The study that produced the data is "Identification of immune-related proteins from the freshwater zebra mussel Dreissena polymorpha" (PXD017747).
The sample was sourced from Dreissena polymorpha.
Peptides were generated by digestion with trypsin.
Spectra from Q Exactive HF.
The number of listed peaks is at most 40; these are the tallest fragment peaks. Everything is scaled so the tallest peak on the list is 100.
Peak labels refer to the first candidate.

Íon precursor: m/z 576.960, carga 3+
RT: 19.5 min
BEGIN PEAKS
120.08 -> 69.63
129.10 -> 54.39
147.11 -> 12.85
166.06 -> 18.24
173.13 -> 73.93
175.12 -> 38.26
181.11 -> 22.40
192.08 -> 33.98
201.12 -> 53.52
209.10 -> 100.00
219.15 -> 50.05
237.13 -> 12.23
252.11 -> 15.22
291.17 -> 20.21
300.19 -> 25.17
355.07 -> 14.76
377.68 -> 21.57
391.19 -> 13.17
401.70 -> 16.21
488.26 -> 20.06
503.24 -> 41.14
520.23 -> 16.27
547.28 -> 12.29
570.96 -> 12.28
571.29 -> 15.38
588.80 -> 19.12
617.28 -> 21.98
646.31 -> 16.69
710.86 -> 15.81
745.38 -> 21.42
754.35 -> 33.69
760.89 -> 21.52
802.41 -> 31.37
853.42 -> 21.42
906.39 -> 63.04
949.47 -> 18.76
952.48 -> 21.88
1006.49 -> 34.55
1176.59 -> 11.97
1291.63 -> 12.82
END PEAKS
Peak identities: 175.12 y(1) +R; 391.19 y(3) +SE; 520.23 y(4) +E; 745.38 y(6) +PK; 802.41 y(7) +G; 401.70 y(7)^2; 949.47 y(8) +F; 1006.49 y(9) +G; 1176.59 y(11) +GL; 588.80 y(11)^2; 1291.63 y(12) +D; 646.31 y(12)^2; 760.89 y(14)^2 +TK; 209.10 b(2) +AH; 252.11 y(4)-17^2; 181.11 a(2); 570.96 precursor-18^3; 571.29 precursor-17^3; 120.08 imm(F)
Possible identities:
- AHTKDGLGFGPKESER | very high, 99%
PTMs: none
Molecular formula: C74H117N23O25
Theoretical neutral mass: 1727.8591 Da
Matched intensity: 44%
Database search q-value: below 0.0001
Source protein: Transgelin (DPMN_050046, A0A9D4CG07)
Location: 135-150
Order taken from the database: A1-H2, T3-K4, G6-L7, P11-K12, S14-E15
Likely interfering peptide: SIVVHNPDGSK [z=2] - 147.11 y(1); 201.12 b(2); 291.17 y(3); 300.19 b(3); 503.24 y(5); 617.28 y(6); 754.35 y(7); 853.42 y(8); 952.48 y(9)